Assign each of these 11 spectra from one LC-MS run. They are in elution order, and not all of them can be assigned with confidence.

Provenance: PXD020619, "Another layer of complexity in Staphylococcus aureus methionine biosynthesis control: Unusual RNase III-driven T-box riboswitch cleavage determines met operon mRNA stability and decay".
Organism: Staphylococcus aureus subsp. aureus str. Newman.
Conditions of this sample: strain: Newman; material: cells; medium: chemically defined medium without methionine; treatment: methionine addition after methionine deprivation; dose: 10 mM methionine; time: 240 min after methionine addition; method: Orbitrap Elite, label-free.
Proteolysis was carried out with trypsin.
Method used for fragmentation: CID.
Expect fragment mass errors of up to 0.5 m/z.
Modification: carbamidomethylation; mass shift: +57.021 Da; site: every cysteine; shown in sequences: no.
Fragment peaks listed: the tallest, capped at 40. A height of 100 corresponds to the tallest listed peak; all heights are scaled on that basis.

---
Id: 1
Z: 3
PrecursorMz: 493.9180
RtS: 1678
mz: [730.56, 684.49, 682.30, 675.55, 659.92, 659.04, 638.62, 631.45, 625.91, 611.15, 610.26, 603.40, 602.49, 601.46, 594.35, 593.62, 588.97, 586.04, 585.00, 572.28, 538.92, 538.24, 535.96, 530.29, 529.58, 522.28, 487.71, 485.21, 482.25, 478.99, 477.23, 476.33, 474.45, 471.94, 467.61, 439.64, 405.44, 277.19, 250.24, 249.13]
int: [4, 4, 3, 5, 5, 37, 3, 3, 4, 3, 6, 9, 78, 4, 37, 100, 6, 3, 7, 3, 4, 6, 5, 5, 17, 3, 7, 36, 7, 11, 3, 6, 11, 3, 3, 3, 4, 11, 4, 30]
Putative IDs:
  YLQQHQCLYVK, secure
Stretches of unproven order: H5-Q6, L8-K11
Assigned peaks: a2 (249.13) | b2 (277.19) | y7++ (474.45) | y4 (522.28) | y8-H2O++ or y8-NH3++ (529.58) | y8++ (538.24) | y9++ (602.49) | y10++ (659.04) | y5 (682.30)

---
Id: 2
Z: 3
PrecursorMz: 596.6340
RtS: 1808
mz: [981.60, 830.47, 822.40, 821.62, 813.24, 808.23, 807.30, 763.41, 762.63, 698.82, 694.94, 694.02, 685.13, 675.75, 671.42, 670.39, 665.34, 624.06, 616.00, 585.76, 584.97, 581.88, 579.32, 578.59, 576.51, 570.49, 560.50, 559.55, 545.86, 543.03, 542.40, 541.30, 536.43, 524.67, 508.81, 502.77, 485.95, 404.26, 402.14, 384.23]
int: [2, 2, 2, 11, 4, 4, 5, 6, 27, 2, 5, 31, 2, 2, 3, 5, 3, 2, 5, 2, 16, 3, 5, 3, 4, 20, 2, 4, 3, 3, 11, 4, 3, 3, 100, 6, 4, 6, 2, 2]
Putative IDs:
  YTHGVLFYHEHSGLK, secure
Source protein: Putative lipid kinase NWMN_0695 (NWMN_0695, A6QF35); Taxon: Staphylococcus aureus; Stretches of unproven order: V5-F7, Y8-H9, H11-L14
Assigned peaks: b3-H2O (384.23) | b3 (402.14) | y8++ (485.95) | y13+++ (508.81) | y5 (541.30) | y14+++ (542.40) | y11++ (665.34) | y6 (670.39) | y12++ (694.02) | y13++ (762.63) | b14++ (821.62)

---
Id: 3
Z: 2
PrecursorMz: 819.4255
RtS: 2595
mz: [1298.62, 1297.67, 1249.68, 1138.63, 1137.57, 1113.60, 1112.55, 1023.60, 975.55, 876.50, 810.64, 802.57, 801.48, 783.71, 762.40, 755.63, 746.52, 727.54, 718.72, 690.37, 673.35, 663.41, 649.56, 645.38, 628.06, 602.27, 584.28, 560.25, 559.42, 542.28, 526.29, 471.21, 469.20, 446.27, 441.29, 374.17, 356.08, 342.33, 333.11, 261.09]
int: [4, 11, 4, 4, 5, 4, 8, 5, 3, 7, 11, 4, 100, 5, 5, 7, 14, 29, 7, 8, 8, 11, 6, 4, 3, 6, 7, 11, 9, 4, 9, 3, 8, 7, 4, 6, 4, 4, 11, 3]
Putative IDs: unknown

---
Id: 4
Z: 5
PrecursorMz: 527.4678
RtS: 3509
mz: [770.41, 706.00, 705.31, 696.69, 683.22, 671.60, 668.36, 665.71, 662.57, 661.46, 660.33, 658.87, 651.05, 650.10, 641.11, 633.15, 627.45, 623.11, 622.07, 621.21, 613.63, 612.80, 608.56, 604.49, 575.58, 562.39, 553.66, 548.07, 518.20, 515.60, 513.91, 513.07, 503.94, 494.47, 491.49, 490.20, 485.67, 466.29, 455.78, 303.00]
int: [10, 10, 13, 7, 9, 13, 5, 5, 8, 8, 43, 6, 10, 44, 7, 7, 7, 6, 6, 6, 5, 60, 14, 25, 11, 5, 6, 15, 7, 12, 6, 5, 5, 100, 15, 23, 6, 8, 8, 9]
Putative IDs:
  SVSDRDIHAIIQGSEHEHQALYK, probable
Source protein: 2-isopropylmalate synthase (leuA, A6QIQ3); Taxon: Staphylococcus aureus; Stretches of unproven order: S1-D6, I7-H8, G13-H18, A20-K23
Assigned peaks: b8++ (455.78) | b9++ (491.49) | y4 (494.47) | b10++ (548.07) | y15+++ (575.58) | b11++ (604.49) | y11++ (650.10) | b6 (660.33) | b6 13C (661.46) | b12++ (668.36) | b18+++ (671.60) | y13++ (770.41)

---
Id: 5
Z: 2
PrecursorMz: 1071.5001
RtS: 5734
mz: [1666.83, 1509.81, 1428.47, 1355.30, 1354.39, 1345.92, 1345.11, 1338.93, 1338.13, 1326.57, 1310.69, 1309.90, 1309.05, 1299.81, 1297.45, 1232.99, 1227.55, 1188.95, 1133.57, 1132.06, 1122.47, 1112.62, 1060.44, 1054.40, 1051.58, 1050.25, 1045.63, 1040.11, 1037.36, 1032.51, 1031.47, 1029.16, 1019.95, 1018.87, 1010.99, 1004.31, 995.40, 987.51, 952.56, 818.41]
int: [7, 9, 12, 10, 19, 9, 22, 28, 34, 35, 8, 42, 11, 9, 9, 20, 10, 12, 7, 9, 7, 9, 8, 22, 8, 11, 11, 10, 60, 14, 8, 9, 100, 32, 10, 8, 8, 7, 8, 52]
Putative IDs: unidentified

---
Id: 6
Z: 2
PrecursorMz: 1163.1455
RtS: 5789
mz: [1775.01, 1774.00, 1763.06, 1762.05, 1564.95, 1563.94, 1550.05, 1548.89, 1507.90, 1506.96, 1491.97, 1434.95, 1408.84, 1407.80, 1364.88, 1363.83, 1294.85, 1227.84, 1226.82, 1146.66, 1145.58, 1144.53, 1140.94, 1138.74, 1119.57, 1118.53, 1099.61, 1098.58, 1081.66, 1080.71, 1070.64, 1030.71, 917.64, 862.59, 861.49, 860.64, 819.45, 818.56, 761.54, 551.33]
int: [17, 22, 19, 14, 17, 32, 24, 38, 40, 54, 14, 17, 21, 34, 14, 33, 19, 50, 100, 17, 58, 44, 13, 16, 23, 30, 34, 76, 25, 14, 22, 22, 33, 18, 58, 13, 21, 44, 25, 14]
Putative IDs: no reliable match

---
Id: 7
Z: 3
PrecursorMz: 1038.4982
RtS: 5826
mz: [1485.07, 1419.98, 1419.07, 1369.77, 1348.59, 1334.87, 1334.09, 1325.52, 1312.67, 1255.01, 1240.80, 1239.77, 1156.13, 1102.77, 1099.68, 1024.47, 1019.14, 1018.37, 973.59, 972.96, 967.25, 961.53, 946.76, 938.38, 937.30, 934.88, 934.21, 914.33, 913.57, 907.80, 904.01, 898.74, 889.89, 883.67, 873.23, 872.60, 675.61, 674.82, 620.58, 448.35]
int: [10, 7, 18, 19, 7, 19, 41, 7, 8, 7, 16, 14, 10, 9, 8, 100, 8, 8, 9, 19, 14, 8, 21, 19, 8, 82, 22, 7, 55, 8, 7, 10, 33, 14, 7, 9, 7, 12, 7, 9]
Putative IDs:
  TPDGEFRDIAHPINSDMRQEIQDAVMK, probable
Source protein: Putative septation protein SpoVG (spoVG, A6QEF1); Taxon: Staphylococcus aureus; Stretches of unproven order: T1-P2, D3-E5, F6-A10, P12-D16, M17-D23, M26-K27
Assigned peaks: y4 (448.35) | b11++ (620.58) | y22+++ (872.60) | b16++ (883.67) | y15++ or b23+++ (889.89) | b24+++ (913.57) | y16++ (938.38) | y25+++ (972.96) | b18-H2O++ (1018.37) | b10 (1102.77) | b11 (1239.77) | b23++ (1334.09) | y11 (1348.59) | b25++ (1419.07)

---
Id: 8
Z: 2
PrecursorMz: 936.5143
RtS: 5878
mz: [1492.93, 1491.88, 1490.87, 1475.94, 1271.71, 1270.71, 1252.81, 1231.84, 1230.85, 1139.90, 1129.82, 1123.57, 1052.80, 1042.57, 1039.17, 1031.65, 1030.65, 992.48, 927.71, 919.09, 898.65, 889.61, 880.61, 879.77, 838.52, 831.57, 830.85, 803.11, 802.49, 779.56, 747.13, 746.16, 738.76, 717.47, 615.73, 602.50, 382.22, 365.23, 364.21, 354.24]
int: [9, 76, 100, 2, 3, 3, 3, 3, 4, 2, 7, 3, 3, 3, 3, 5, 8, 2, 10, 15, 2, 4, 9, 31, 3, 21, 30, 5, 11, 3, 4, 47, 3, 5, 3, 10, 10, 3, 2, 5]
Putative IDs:
  NPGIPYTVSIIDEAVKR, secure
Source protein: UDP-N-acetylmuramoylalanine--D-glutamate ligase (murD, A6QG83); Taxon: Staphylococcus aureus; Stretches of unproven order: P2-G3, P5-Y6, S9-I10, E13-R17
Assigned peaks: a4 (354.24) | b4-H2O (364.21) | b4-NH3 (365.23) | b4 (382.22) | y5 (602.50) | y6 (717.47) | y13++ (746.16) | y14++ (802.49) | y15++ or y7 (830.85) | y16++ (879.77) | parent-H2O++ (927.71) | y9 (1030.65) | y9 13C (1031.65) | b10 (1042.57) | y10 (1129.82) | y11 (1230.85) | y11 13C (1231.84) | b12-H2O (1252.81) | b12 (1270.71) | b12 13C (1271.71) | y13 (1490.87) | y13 13C (1491.88)

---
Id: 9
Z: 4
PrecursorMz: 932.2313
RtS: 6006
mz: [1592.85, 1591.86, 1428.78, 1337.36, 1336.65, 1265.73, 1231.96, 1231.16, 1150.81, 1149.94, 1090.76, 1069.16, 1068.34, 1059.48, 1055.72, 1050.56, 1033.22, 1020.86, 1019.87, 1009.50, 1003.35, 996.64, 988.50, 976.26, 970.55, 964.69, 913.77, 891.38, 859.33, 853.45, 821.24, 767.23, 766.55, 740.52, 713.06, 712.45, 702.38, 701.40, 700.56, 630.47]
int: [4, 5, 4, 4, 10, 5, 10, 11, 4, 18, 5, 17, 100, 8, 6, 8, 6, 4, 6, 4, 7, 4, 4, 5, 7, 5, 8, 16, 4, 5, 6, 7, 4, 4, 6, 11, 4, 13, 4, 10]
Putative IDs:
  AKETFYITTPIYYPSGNLHIGHAYSTVAGDVIAR, probable
Source protein: Methionine--tRNA ligase (metG, P67578); Taxon: Staphylococcus aureus; Stretches of unproven order: A1-Y6, P10-I11, S15-Y24, S25-V27, G29-R34
Assigned peaks: y6 (630.47) | y7 (701.40) | y7 13C (702.38) | a6 or y21+++ (712.45) | b6 (740.52) | b7 (853.45) | y25+++ (891.38) | y10-H2O (970.55) | y10 (988.50) | y20++ (1019.87) | b9 (1055.72) | y21-NH3++ or y21-H2O++ (1059.48) | y21++ (1068.34) | y22++ (1149.94) | y23++ (1231.16) | b11 (1265.73) | y25++ (1336.65) | b12 (1428.78) | b13 (1591.86) | b13 13C (1592.85)

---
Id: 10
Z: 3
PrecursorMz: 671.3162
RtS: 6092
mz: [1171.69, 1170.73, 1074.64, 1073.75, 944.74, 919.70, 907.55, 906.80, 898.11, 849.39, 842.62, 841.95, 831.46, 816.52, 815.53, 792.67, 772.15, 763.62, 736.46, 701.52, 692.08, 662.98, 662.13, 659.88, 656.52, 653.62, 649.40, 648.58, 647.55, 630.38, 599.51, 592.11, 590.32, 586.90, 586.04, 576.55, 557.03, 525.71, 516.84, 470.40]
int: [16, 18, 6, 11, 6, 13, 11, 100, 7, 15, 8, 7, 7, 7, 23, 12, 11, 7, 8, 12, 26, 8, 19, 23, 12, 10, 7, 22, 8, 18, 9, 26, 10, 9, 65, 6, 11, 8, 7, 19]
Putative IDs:
  RYDDWINSFNACPVVR, probable
Source protein: Uncharacterized protein (NWMN_0518, A0A0H3K765); Taxon: Staphylococcus aureus; Stretches of unproven order: R1-W5, N7-F9, P13-R16
Assigned peaks: y4 (470.40) | b8++ or y9++ (525.71) | b9-H2O++ (590.32) | b9++ (599.51) | y5 (630.38) | b10-H2O++ (647.55) | b10++ (656.52) | b11++ (692.08) | y6 (701.52) | b5 (736.46) | b12++ (772.15) | y7 (815.53) | y7 13C (816.52) | b6-H2O (831.46) | b6 (849.39) | b15++ or y15-H2O++ (919.70)

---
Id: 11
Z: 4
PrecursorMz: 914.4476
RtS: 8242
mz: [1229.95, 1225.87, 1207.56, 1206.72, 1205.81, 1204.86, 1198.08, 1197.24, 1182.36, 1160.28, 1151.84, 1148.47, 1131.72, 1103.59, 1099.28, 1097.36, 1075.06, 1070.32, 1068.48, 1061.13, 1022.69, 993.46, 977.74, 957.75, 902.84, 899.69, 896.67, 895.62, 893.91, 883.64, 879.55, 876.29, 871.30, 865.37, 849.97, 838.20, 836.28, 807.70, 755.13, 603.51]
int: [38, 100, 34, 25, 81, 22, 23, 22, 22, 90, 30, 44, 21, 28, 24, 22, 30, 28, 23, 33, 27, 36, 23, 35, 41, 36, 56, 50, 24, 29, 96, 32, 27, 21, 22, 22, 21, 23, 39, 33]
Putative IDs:
  FVQAFHSSSFTHENGIPVYLGMPMGIVFEVEGK, probable
Source protein: UPF0173 metal-dependent hydrolase NWMN_1601 (NWMN_1601, A6QHP1); Taxon: Staphylococcus aureus; Stretches of unproven order: F1-I16, P17-V18, M24-K33
Assigned peaks: y11++ (603.51) | b23+++ (849.97) | b16++ (895.62) | b18++ (993.46) | b19++ (1075.06) | b20++ (1131.72) | b21++ (1160.28) | y11 (1205.81) | y11 13C (1206.72) | b22++ (1225.87)